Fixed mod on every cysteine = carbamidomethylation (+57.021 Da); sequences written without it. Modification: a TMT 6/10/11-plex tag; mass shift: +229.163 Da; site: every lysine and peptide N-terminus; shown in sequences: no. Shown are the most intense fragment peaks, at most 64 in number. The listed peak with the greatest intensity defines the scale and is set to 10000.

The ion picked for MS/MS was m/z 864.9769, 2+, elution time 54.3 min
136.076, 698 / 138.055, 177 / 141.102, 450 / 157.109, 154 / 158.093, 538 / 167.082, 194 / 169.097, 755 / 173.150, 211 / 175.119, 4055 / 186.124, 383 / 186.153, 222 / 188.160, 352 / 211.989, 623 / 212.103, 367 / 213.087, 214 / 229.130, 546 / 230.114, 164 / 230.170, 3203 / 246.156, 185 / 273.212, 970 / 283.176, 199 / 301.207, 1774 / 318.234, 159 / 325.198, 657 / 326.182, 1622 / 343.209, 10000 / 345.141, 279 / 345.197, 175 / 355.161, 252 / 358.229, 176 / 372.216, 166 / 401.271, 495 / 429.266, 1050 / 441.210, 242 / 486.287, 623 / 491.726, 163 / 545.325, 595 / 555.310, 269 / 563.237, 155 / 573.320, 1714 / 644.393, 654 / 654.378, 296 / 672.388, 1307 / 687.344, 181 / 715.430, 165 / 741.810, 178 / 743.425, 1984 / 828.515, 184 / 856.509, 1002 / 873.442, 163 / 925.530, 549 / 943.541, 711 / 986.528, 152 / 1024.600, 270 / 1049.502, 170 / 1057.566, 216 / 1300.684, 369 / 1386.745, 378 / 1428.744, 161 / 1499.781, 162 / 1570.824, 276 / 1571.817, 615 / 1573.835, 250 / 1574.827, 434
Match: AQGSVALSVTQDPAR
Conf.: 99%
Modified residues: only the fixed ones
Calculated monoisotopic mass: 1727.9369 Da
Error: +1.4 ppm
Explained intensity: 86%
Source protein: 3-hydroxyanthranilate 3,4-dioxygenase (Haao, Q78JT3)
Protein positions: 267-281
Taxon: Mus musculus
Peak annotations: 141.102 (PA-CO internal); 157.109 (y1-H2O); 158.093 (y1-NH3); 169.097 (PA internal); 175.119 (y1); 212.103 (TQ-H2O internal); 213.087 (DP internal); 229.130 (y2-NH3); 230.114 (TQ internal); 230.170 (tag ion); 246.156 (y2); 273.212 (a1); 301.207 (b1); 325.198 (y3-H2O); 326.182 (y3-NH3); 343.209 (y3); 345.141 (TQD internal); 401.271 (a2); 429.266 (b2); 441.210 (y4-NH3); 486.287 (b3); 545.325 (a4); 555.310 (b4-H2O); 573.320 (b4); 644.393 (a5); 654.378 (b5-H2O); 672.388 (b5); 687.344 (y6); 715.430 (a6); 743.425 (b6); 828.515 (a7); 856.509 (b7); 873.442 (y8); 925.530 (b8-H2O); 943.541 (b8); 986.528 (y9); 1024.600 (b9-H2O); 1057.566 (y10); 1300.684 (y13); 1386.745 (b12); 1428.744 (y14)

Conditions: Species: Mus musculus. Mice were colonized from birth with the minimal microbiota Oligo-MM with or without Extibacter muris and fed a low-fat or high-fat diet for eight weeks. Liver proteomes were measured by TMT-labelled untargeted proteomics to assess the effect of E. muris colonization. Conditions of this sample: material: liver. Proteins were cut into peptides with trypsin. Tandem mass spectra were obtained on Q Exactive HF.